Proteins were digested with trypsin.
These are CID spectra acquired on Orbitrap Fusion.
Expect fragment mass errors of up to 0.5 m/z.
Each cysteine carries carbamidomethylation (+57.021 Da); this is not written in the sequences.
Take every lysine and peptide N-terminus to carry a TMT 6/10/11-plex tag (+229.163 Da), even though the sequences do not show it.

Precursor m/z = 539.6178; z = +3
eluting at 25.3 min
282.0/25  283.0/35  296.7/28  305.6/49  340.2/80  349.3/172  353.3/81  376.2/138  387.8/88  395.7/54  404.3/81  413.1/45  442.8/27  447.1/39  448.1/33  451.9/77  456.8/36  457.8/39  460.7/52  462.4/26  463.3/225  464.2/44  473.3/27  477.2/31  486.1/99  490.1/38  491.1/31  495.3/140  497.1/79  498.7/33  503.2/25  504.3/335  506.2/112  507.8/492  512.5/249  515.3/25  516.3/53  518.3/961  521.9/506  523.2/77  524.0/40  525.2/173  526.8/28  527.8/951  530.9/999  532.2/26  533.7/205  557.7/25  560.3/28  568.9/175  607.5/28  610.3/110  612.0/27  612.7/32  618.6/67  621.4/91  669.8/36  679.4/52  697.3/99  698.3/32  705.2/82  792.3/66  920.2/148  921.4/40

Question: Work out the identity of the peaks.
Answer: 376.2 y1 +K; 463.3 y2 +S; 610.3 y3 +M(+15.99); 697.3 y4 +S; 349.3 y4 2+; 413.1 y5 2+ +Q; 456.8 y6 2+ +S; 705.2 b4; 353.3 b4 2+; 792.3 b5 +S; 460.7 b6 2+ +Q; 504.3 b7 2+ +S; 621.4 b9 2+ +M(+15.99)S; 404.3 y5-H2O 2+; 387.8 b5-H2O 2+; 495.3 b7-H2O 2+; 568.9 b8-H2O 2+; 533.7 p-H2O 3+; 464.2 y2 iso1; 698.3 y4 iso1

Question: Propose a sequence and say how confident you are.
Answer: IM(+15.99)QSSQSM(+15.99)SK (99%)